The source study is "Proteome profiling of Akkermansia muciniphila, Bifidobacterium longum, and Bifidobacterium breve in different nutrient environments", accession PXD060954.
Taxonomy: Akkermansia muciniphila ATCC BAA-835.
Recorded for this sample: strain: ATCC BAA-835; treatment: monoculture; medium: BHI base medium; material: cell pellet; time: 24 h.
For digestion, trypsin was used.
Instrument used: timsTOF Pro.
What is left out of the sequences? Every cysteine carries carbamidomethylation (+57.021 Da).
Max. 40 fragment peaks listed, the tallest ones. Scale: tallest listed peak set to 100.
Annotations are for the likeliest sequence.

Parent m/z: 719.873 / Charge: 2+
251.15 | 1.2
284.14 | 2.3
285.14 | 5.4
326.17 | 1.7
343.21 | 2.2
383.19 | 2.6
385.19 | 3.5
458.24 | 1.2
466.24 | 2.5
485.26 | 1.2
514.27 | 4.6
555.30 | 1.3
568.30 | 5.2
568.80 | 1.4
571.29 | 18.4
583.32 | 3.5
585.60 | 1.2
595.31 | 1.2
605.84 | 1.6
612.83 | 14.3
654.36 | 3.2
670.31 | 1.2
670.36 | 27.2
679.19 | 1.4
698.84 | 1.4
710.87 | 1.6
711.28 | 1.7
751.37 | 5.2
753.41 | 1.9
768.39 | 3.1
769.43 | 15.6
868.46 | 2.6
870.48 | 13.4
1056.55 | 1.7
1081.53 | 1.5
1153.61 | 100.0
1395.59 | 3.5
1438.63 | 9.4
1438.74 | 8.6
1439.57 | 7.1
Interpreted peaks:
- 343.21: y3
- 514.27: y5
- 571.29: y6
- 670.36: y7
- 769.43: y8
- 870.48: y9
- 1056.55: y10
- 1153.61: y11
- 612.83: y12 2+
- 383.19: b4
- 670.31: b6
- 868.46: b8
- 568.30: y11-H2O 2+
- 568.80: y11-NH3 2+
- 751.37: b7-H2O
- 710.87: precursor-H2O 2+
- 1438.74: precursor
- 284.14: int PW
- 385.19: int PWT
- 583.32: int PWTVV
What it could be: {"DVAPWTVVGGNPAR": "99%"}
PTMs: none
Chemical formula: C64H99N19O19
From protein: Transferase hexapeptide repeat containing protein (Amuc_2092, B2UPM3)
Organism: Akkermansia muciniphila
Precursor neutral mass: 1437.731 Da
Order not shown by the fragments: D1-V2, G10-N11, P12-R14